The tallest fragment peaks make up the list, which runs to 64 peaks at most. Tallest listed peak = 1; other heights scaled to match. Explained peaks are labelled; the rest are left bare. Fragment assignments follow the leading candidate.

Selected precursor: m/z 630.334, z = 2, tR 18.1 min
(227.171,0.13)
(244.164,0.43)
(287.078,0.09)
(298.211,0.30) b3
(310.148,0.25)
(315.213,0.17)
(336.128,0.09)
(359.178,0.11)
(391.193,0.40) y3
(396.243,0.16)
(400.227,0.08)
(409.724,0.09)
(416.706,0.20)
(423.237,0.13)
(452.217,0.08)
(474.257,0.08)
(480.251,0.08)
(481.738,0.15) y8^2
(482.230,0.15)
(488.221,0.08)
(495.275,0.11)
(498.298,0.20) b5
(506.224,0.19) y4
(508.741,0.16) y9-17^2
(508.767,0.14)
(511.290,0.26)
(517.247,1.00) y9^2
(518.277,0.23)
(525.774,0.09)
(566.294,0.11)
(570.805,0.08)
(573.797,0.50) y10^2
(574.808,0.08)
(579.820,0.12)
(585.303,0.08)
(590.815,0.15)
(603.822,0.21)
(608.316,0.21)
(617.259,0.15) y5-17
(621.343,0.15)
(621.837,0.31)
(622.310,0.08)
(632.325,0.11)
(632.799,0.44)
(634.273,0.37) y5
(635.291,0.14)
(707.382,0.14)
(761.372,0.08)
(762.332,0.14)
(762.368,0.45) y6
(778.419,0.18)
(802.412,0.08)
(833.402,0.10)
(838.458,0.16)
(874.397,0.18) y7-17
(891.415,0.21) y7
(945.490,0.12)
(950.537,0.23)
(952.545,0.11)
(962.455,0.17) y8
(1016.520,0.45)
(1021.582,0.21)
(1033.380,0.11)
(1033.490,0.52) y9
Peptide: IIAAEKQDTDR
Probability: 99%
Not ruled out: none found
Modifications: none | Formula: C52H90N16O20 | Share of listed intensity explained: 39% | Bond coverage: 8 of 10 | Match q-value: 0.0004 | Observed mass: 1258.653 Da

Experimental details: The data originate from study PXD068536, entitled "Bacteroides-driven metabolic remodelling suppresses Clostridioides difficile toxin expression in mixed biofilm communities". The specimen is from Phocaeicola dorei CL02T00C15. Sample details: strain: CL02T00C15; medium: SAB+ broth. Peptides were generated by digestion with trypsin. The instrument in this experiment was timsTOF Pro.